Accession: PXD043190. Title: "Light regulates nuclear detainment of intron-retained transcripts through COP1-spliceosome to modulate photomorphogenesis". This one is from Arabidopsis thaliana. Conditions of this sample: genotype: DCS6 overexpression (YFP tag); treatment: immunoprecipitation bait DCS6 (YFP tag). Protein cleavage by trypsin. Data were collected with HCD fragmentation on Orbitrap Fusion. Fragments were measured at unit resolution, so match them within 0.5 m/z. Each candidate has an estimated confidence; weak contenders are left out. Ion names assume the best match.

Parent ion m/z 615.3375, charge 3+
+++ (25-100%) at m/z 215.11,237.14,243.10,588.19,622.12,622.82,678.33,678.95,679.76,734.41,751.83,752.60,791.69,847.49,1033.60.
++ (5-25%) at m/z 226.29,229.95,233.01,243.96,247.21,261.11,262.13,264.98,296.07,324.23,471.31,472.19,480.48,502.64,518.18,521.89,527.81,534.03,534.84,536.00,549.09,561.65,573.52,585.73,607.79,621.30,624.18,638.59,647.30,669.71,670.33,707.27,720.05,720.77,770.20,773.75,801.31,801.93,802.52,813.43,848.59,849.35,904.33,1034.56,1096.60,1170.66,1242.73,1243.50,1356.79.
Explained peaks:
y10 2+	622.12
b13 2+	791.69
a2	215.11
y12 2+	751.83
b2	243.10
y11 2+	678.33
b3-H2O	324.23
b9	1096.60
y10	1242.73
b9 2+	549.09
y2	262.13
y7	904.33
y13 3+	534.84
y9 2+	573.52
y13 2+	801.93
Match: ELVM[Oxidation]LPLQRPELFDK, 0.99
Molecular formula: C84H138N20O24S; Monoisotopic mass: 1842.9914 Da; Bond coverage: 8 of 14; Observed mass: 1842.991 Da